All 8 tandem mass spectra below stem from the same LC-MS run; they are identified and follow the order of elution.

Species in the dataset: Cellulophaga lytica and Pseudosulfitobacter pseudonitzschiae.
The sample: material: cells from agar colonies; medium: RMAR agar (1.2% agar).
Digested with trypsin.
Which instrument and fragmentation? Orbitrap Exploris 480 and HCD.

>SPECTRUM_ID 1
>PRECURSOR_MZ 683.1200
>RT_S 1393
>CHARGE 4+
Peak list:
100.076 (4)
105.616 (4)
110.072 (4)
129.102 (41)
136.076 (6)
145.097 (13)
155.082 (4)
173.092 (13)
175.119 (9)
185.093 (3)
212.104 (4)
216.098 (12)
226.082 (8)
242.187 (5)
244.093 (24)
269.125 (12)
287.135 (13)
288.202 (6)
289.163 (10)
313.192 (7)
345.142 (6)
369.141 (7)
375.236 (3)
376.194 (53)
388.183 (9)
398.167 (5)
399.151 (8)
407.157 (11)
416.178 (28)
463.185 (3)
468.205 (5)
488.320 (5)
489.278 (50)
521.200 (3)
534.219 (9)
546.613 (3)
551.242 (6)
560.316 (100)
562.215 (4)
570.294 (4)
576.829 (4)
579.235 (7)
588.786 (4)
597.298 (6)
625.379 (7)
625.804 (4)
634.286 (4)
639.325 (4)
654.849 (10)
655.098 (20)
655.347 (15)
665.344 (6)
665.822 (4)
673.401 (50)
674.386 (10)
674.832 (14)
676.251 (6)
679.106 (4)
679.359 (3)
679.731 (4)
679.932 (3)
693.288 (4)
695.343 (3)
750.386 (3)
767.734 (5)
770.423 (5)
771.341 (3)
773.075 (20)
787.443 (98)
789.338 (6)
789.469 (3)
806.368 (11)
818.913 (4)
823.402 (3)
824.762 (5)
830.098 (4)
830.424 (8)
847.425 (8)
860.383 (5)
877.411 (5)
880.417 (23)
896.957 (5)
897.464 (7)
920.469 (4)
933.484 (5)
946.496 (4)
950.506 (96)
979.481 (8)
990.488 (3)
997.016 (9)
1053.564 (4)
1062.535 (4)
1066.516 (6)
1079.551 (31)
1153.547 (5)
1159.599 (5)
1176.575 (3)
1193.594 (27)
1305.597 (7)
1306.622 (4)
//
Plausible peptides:
1) IKGNPNLTVVGHMTDKNEGVHLISR, 0.90
Assigned peaks:
110.072	imm(H)
175.119	y1
242.187	b2
313.192	y5 2+
375.236	y3
488.320	y4
576.829	y10 2+
625.379	y5
654.849	y24 4+
655.098	y24 4+ 13C
655.347	y24 4+ 13C2
750.386	y13 2+
773.075	y21 3+
818.913	y14 2+
830.098	y23 3+
847.425	y15 2+
896.957	y16 2+
897.464	y16 2+ 13C
946.496	y17 2+
997.016	y18 2+
1053.564	y19 2+
Likely interfering peptide: ATNEYNLALSNR [z=2] - b2 173.092, b3 287.135, y2 289.163, y3 376.194, b4 416.178, y4 489.278, y5 560.316, y6 673.401, b6 693.288, y7 787.443, b7 806.368, b8 877.411, y8 950.506, b9 990.488, y9 1079.551, y10 1193.594

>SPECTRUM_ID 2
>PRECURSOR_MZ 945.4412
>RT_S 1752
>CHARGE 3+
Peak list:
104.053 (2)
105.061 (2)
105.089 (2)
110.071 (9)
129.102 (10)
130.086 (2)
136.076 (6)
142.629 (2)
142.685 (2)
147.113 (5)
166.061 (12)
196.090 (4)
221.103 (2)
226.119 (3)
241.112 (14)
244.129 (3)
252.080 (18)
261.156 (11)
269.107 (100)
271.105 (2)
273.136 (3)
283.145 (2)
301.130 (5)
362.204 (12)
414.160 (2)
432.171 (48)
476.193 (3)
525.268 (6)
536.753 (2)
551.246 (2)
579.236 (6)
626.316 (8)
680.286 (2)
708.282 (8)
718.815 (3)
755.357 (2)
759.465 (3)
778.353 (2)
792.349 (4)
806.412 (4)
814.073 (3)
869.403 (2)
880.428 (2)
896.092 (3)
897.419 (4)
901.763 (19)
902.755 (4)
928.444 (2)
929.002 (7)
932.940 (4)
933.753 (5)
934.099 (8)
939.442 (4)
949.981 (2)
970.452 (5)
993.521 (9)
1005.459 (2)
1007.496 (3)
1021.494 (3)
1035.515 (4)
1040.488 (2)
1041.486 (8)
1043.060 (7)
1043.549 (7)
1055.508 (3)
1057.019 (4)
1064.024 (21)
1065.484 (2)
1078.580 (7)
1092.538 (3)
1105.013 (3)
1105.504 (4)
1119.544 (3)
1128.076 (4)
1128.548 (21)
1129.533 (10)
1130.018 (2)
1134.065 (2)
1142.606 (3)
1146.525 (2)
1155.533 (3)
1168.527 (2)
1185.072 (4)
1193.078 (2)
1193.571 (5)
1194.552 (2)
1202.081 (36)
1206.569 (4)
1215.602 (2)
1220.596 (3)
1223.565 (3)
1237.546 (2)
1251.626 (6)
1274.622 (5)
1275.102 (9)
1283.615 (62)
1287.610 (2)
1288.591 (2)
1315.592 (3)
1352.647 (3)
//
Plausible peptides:
1) MHYFEGGNC[+71.0371]IGRFPIATNETYTNK, 0.90
Assigned peaks:
104.053	imm(M)
110.071	imm(H)
129.102	y1-H2O
130.086	y1-NH3
136.076	imm(Y)
147.113	y1
241.112	a2
244.129	y2-NH3
261.156	y2
269.107	b2
273.136	internal HY-CO
301.130	internal HY
362.204	y3
414.160	b3-H2O
432.171	b3
525.268	y4
551.246	a4
579.236	b4
626.316	y5
680.286	a5
708.282	b5
718.815	b12 2+
755.357	y6
792.349	b13 2+
806.412	y14 2+
869.403	y7
897.419	b15 2+
901.763	y23 3+
932.940	b16 2+
939.442	parent-H2O 3+
949.981	y16 2+
970.452	y8
1035.515	y18 2+
1040.488	b18 2+
1041.486	y9
1055.508	y19-NH3 2+
1064.024	y19 2+
1105.013	b19 2+
1119.544	y20-H2O 2+
1128.548	y20 2+
1146.525	b20-H2O 2+
1155.533	b20 2+
1193.078	y21-H2O 2+
1193.571	y21-NH3 2+
1202.081	y21 2+
1251.626	y11
1274.622	y22-H2O 2+
1275.102	y22-NH3 2+
1283.615	y22 2+

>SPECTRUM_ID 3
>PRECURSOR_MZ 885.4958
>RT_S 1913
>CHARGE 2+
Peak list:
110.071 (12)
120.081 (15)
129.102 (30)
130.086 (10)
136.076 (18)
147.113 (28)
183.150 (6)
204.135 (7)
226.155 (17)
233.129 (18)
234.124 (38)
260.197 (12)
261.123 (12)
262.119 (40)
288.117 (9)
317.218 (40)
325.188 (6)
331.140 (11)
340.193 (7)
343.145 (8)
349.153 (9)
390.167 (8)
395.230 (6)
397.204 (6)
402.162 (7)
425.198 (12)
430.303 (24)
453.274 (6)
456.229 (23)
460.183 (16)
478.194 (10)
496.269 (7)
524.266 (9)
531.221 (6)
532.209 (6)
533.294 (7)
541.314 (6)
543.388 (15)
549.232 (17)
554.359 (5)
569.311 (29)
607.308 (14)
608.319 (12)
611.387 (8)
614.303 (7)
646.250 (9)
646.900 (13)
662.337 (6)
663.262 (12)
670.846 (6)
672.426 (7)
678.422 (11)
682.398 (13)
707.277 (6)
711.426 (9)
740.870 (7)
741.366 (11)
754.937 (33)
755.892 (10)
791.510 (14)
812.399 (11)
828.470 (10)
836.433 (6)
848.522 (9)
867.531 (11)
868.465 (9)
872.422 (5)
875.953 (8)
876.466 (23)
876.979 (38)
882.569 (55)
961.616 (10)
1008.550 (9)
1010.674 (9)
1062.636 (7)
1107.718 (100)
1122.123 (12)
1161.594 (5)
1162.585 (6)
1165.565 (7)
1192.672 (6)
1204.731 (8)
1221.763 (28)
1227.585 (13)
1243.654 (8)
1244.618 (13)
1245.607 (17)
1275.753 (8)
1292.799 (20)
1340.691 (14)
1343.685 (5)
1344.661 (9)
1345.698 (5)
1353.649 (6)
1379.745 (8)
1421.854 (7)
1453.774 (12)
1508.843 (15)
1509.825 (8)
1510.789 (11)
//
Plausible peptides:
1) NFSEANPKPIELIGLK, 0.99
Assigned peaks:
120.081	imm(F)
129.102	y1-H2O
130.086	y1-NH3
147.113	y1
226.155	internal PK
234.124	a2
260.197	y2
262.119	b2
288.117	internal SEA
317.218	y3
331.140	b3-H2O
349.153	b3
402.162	internal SEAN
430.303	y4
453.274	internal PIEL
460.183	b4-H2O
478.194	b4
531.221	b5-H2O
532.209	b5-NH3
543.388	y5
549.232	b5
554.359	y10 2+
611.387	y11 2+
614.303	b11 2+
646.250	b6-NH3
646.900	y12 2+
662.337	b12-NH3 2+
663.262	b6
670.846	b12 2+
672.426	y6
678.422	internal PKPIEL
711.426	y13 2+
754.937	y14 2+
755.892	b14 2+
828.470	y15 2+
876.979	parent-NH3 2+
882.569	y8
1010.674	y9
1107.718	y10
1204.731	y11-NH3
1221.763	y11
1227.585	b11
1275.753	y12-NH3
1292.799	y12
1340.691	b12
1421.854	y13
1453.774	b13
1508.843	y14
1510.789	b14

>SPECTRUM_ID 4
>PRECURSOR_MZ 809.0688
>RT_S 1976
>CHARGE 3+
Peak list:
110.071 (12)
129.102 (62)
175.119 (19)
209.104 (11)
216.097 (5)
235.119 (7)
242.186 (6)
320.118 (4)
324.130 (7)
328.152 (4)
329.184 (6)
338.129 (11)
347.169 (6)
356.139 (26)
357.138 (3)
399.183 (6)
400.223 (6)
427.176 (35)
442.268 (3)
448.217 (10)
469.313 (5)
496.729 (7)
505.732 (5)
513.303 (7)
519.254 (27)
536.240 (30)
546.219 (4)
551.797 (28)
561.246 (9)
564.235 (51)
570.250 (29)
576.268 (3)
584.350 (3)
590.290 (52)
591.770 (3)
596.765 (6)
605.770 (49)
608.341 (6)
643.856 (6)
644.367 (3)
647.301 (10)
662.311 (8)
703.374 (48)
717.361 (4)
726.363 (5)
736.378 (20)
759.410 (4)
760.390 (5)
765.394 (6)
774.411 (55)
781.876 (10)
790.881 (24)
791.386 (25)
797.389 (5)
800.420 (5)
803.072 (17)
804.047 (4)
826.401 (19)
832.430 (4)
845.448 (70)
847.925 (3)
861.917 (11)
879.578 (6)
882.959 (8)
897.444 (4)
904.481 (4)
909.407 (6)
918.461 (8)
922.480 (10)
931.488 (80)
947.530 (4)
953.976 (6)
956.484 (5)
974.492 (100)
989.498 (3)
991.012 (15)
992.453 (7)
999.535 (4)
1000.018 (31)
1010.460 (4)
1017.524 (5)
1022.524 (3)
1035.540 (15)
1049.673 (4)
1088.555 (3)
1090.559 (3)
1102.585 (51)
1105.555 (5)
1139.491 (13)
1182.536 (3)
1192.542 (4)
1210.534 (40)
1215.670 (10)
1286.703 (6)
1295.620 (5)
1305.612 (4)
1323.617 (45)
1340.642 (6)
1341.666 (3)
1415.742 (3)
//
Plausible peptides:
1) MSHAHPTFTEAIKEAALAATGDR, 0.99
Assigned peaks:
110.071	imm(H)
175.119	y1
209.104	internal HA
216.097	y4-NH3 2+
235.119	internal HP
242.186	internal IK
338.129	b3-H2O
347.169	y3
356.139	b3
399.183	a4
427.176	b4
448.217	y4
496.729	b9-H2O 2+
505.732	b9 2+
519.254	y5
536.240	a5
546.219	b5-H2O
551.797	y11 2+
561.246	b10-H2O 2+
564.235	b5
570.250	b10 2+
576.268	internal PTFTE
590.290	y6
596.765	b11-H2O 2+
605.770	b11 2+
608.341	y12 2+
643.856	y13 2+
647.301	internal PTFTEA
662.311	b12 2+
703.374	y7
717.361	b13-H2O 2+
726.363	b13 2+
736.378	y21 3+
765.394	y22 3+
774.411	y8
781.876	b14-H2O 2+
790.881	b14 2+
791.386	b14 2+ 13C
803.072	parent-H2O 3+
826.401	b15 2+
832.430	y16 2+
845.448	y9
861.917	b16 2+
882.959	y17 2+
909.407	b8
918.461	b17 2+
922.480	y18-H2O 2+
931.488	y18 2+
953.976	b18 2+
956.484	y10-H2O
974.492	y10
989.498	b19 2+
991.012	y19-H2O 2+
1000.018	y19 2+
1010.460	b9
1035.540	y20 2+
1102.585	y11
1139.491	b10
1182.536	a11
1210.534	b11
1215.670	y12
1286.703	y13
1295.620	a12
1305.612	b12-H2O
1323.617	b12
1415.742	y14
Likely interfering peptide: SQILQGIPSLLPPKK [z=2] - b3 329.184, b4 442.268, y4 469.313, y10 1049.673

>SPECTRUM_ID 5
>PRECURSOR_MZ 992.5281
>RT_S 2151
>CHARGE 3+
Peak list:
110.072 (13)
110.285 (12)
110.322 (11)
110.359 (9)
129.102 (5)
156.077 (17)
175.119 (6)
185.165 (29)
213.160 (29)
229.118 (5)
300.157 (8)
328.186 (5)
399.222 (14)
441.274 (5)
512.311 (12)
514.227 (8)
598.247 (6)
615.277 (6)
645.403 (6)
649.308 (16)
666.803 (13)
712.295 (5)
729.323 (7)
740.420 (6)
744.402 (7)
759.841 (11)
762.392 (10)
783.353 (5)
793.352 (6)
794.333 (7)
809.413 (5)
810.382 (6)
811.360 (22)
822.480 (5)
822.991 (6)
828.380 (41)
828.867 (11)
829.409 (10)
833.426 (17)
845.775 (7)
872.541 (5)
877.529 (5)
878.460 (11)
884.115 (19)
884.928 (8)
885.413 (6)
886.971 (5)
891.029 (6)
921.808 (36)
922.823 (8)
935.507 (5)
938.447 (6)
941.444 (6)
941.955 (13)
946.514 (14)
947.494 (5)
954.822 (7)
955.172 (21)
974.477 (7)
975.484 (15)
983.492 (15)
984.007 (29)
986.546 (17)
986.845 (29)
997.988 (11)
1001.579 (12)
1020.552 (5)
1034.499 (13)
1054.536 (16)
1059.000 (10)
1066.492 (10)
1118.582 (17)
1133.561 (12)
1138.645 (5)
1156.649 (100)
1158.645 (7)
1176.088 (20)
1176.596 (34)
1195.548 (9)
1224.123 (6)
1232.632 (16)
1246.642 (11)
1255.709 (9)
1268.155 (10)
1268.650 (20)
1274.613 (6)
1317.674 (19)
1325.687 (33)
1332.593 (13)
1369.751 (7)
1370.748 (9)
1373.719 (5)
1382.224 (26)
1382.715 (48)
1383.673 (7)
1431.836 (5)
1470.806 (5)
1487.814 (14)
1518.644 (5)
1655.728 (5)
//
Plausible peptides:
1) IVIDALDKLLILHADHEQNC[+71.0371]STSTVR, 0.90
Assigned peaks:
110.072	imm(H)
175.119	y1
185.165	a2
213.160	b2
300.157	internal IDA
328.186	internal VID
399.222	internal VIDA
441.274	b4
512.311	b5
666.803	y11 2+
740.420	b7
759.841	y13 2+
822.480	b15 2+
884.115	y23 3+
891.029	b16 2+
921.808	y24 3+
938.447	y8
941.444	y16 2+
986.845	parent-NH3 3+
997.988	y17 2+
1054.536	y18 2+
1066.492	y9
1118.582	y19 2+
1176.088	y20 2+
1176.596	y20 2+ 13C
1195.548	y10
1224.123	y21-NH3 2+
1232.632	y21 2+
1268.155	y22 2+
1268.650	y22 2+ 13C
1325.687	y23 2+
1332.593	y11
1373.719	y24-NH3 2+
1382.224	y24 2+
1382.715	y24 2+ 13C
1518.644	y13
1655.728	y14
Likely interfering peptide: DLGNNTNVPILALHNLEH [z=2] - y1 156.077, b2 229.118, b5 514.227, b6 615.277, y5 649.308, y6 762.392, b8 828.380, y7 833.426, y8 946.514, y10 1156.649, y11 1255.709, y13 1470.806

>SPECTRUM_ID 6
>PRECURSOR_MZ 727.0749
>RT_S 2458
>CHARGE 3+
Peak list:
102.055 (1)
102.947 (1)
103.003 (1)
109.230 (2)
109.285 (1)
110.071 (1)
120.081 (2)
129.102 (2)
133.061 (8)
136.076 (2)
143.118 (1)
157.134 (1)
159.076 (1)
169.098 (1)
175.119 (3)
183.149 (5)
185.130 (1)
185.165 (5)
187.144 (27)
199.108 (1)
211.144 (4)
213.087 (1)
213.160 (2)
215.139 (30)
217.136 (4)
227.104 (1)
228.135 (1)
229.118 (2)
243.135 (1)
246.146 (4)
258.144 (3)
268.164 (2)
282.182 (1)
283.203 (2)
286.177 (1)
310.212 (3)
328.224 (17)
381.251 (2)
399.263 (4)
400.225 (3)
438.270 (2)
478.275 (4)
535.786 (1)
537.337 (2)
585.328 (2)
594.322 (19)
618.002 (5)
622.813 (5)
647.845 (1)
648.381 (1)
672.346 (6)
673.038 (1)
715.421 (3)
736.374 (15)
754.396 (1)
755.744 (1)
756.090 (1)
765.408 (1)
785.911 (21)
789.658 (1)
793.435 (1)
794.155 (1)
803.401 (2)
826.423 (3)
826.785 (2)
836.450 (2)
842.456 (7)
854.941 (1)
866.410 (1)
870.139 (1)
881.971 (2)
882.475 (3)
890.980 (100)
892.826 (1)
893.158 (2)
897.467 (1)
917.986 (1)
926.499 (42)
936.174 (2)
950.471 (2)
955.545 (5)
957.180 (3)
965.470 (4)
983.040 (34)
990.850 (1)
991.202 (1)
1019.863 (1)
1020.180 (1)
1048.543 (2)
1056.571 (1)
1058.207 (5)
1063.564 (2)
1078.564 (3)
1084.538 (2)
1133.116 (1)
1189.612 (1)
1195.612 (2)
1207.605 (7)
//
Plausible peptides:
1) TLIAPIVQVC[+71.0371]DAISGARPGAR, 0.90
Assigned peaks:
157.134	internal IA-CO
169.098	internal AP
175.119	y1
183.149	internal PI-CO
185.130	internal IA
185.165	internal IV-CO
187.144	a2
211.144	internal PI
213.160	internal IV
215.139	b2
228.135	internal VQ
282.182	internal IAP
310.212	b3-H2O
328.224	b3
381.251	b4-H2O
399.263	b4
438.270	internal PIVQ
478.275	y10 2+
535.786	y11 2+
537.337	internal PIVQV
618.002	y18 3+
622.813	y12 2+
672.346	y13 2+
736.374	y14 2+
754.396	y8-NH3
785.911	y15 2+
842.456	y16 2+
882.475	y17-NH3 2+
890.980	y17 2+
917.986	y18-NH3 2+
926.499	y18 2+
955.545	y10
983.040	y19 2+
Likely interfering peptide: TGVFSMKDVLELN [z=2] - y1 133.061, b2 159.076, y2 246.146, b3 258.144, b8 866.410, y9 1048.543, b10 1078.564, y10 1195.612, b11 1207.605

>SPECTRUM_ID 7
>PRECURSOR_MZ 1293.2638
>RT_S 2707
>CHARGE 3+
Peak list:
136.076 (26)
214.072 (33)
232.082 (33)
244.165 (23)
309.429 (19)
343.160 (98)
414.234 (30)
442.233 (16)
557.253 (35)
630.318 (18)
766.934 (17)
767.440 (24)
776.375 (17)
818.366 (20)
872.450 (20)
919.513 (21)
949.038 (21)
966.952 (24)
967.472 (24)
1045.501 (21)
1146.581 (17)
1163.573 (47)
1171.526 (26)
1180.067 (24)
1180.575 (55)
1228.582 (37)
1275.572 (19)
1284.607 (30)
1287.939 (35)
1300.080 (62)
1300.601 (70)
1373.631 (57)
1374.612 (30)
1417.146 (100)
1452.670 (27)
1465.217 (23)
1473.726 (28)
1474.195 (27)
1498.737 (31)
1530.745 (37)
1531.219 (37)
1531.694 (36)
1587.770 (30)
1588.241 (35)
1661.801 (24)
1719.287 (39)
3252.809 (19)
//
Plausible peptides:
1) INDVDFNNLSFGSIYMDHMLVC[+71.0371]DYKNGAWEAPK, 0.90
Assigned peaks:
136.076	imm(Y)
244.165	y2
343.160	b3
414.234	a4
442.233	b4
557.253	b5
630.318	y5
776.375	y13 2+
818.366	b7
966.952	y16 2+
1045.501	b9
1163.573	y10
1171.526	y19 2+
1300.080	y22 2+
1300.601	b22 2+
1373.631	y23 2+
1417.146	y24 2+
1452.670	y12

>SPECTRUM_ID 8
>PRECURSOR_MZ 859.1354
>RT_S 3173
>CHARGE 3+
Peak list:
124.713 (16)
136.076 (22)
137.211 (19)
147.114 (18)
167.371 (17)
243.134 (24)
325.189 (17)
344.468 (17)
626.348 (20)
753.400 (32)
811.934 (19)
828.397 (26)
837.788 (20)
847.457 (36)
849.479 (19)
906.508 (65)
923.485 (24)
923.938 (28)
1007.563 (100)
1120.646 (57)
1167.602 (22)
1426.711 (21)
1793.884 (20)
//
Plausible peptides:
1) IEVGNISMPLNSSLITGAQSLFGVK, 0.90
Assigned peaks:
147.114	y1
243.134	b2
325.189	internal PLN
626.348	b6
849.479	y8
906.508	y9
923.485	y18-NH3 2+
1007.563	y10
1120.646	y11